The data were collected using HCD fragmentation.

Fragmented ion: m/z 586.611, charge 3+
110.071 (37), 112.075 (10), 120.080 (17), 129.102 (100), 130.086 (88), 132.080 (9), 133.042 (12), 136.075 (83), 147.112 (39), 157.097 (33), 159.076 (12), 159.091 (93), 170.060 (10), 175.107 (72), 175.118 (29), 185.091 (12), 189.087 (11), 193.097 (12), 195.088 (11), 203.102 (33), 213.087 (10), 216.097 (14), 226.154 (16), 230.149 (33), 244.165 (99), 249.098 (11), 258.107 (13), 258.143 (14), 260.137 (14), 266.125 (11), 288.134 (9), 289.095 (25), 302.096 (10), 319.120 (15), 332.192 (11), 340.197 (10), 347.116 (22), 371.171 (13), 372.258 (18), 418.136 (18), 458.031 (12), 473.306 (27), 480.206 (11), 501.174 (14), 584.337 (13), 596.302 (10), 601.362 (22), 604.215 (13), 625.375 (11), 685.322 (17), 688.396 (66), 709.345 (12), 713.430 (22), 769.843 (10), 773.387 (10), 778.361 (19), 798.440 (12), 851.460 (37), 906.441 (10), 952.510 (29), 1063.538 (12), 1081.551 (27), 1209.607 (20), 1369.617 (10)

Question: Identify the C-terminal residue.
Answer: Lysine, written K.

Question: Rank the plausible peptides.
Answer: TTWC(cam)QETYSQTKPK
Estimated confidence: confident

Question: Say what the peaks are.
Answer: 129.102: y1-H2O; 130.086: y1-NH3; 133.042: immonium C(cam); 136.075: immonium Y; 147.112: y1; 159.091: immonium W; 175.107: a2; 185.091: b2-H2O; 203.102: b2; 216.097: internal-SQ; 226.154: y2-H2O; 230.149: internal-TK; 244.165: y2; 258.107: internal-QE; 260.137: internal-TW-CO; 288.134: internal-TW; 289.095: internal-C(cam)Q; 319.120: internal-WC(cam)-CO; 347.116: internal-WC(cam); 371.171: b3-H2O; 372.258: y3; 418.136: internal-C(cam)QE; 473.306: y4; 480.206: internal-TYSQ; 584.337: y5-NH3; 596.302: y10-H2O^2; 601.362: y5; 604.215: internal-WC(cam)QE; 685.322: y11^2; 688.396: y6; 769.843: y12-NH3^2; 778.361: y12^2; 851.460: y7; 952.510: y8; 1063.538: y9-H2O; 1081.551: y9; 1209.607: y10

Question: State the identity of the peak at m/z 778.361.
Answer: For m/z 778.361, the assignment is y12^2: the last 12 residues (WCQETYSQTKPK), charge 2+.

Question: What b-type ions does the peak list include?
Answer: b2.